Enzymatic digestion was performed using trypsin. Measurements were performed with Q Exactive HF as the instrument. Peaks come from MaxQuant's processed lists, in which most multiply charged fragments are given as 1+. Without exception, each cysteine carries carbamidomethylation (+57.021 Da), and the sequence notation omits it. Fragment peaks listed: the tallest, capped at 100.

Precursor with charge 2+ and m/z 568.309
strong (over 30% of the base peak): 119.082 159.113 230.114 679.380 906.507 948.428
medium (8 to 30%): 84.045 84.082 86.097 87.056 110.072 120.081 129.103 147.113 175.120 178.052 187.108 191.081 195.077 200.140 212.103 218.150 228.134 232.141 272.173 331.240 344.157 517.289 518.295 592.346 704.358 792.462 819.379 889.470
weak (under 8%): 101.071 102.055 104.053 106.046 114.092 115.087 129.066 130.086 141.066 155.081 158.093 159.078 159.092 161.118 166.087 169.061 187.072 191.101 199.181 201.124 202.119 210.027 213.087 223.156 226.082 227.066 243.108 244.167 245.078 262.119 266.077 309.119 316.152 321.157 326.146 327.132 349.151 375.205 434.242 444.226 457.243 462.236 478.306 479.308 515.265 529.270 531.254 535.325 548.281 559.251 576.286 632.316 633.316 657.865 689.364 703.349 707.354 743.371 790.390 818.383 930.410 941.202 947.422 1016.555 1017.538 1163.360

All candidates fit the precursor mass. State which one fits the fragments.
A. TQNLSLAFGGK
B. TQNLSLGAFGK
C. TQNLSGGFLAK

Answer: C (TQNLSGGFLAK).

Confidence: high, 99%
Fragment annotation:
147.113 → y1
218.150 → y2
478.306 → y4
535.325 → y5
592.346 → y6
679.380 → y7
792.462 → y8
906.507 → y9
230.114 → b2
344.157 → b3
457.243 → b4
129.103 → y1-H2O
130.086 → y1-NH3
200.140 → y2-H2O
201.124 → y2-NH3
518.295 → y5-NH3
1016.555 → y10-H2O
1017.538 → y10-NH3
212.103 → b2-H2O
213.087 → b2-NH3
326.146 → b3-H2O
327.132 → b3-NH3
202.119 → a2
228.134 → internal NL
243.108 → internal QN
262.119 → internal GGF
349.151 → internal SGGF
375.205 → internal GGFL
84.045 → immonium Q-NH3
84.082 → immonium K-NH3
86.097 → immonium L/I
87.056 → immonium N
101.071 → immonium Q
120.081 → immonium F